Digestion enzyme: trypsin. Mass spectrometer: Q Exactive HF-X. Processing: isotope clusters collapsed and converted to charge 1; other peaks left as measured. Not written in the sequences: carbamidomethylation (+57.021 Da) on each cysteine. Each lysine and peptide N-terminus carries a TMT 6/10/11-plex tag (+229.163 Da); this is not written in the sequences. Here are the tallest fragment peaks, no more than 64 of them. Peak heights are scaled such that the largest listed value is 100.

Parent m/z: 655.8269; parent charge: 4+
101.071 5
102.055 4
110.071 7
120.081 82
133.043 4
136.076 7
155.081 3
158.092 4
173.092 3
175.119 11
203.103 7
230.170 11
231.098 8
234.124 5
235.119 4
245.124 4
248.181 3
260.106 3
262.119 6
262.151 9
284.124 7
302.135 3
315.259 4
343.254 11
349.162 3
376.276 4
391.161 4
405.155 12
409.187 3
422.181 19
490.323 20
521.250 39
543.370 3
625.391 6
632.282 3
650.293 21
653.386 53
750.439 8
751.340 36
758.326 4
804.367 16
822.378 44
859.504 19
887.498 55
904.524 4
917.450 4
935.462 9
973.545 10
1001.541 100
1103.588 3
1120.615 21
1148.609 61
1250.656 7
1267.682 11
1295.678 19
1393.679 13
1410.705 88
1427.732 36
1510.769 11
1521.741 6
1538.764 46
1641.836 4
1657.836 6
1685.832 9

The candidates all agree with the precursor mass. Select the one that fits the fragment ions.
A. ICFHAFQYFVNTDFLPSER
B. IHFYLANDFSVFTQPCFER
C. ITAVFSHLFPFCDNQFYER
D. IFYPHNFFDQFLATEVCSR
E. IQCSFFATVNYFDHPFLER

Answer: D, IFYPHNFFDQFLATEVCSR.

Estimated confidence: near certain
Fragment assignments:
- y1, 175.119
- y2, 262.151
- y3, 422.181
- y4, 521.250
- y5, 650.293
- y6, 751.340
- y7, 822.378
- y8, 935.462
- b1, 343.254
- b2, 490.323
- b3, 653.386
- b4, 750.439
- b5, 887.498
- b6, 1001.541
- b7, 1148.609
- b8, 1295.678
- b9, 1410.705
- b10, 1538.764
- b11, 1685.832
- y1-NH3, 158.092
- y2-NH3, 245.124
- y3-NH3, 405.155
- y5-H2O, 632.282
- y7-H2O, 804.367
- y8-H2O, 917.450
- b9-NH3, 1393.679
- b10-NH3, 1521.741
- a1, 315.259
- a3, 625.391
- a5, 859.504
- a6, 973.545
- a7, 1120.615
- a8, 1267.682
- a10, 1510.769
- a11, 1657.836
- internal-AT-H2O, 155.081
- internal-AT, 173.092
- internal-TE-CO, 203.103
- internal-TE, 231.098
- internal-NF-CO, 234.124
- internal-PH, 235.119
- internal-VC, 260.106
- internal-NF, 262.119
- internal-ATE-H2O, 284.124
- internal-ATE, 302.135
- internal-PHN, 349.162
- internal-FDQ, 391.161
- internal-NFF, 409.187
- internal-PHNFFD, 758.326
- immonium Q, 101.071
- immonium E, 102.055
- immonium H, 110.071
- immonium F, 120.081
- immonium C(cam), 133.043
- immonium Y, 136.076
- tag ion, 230.170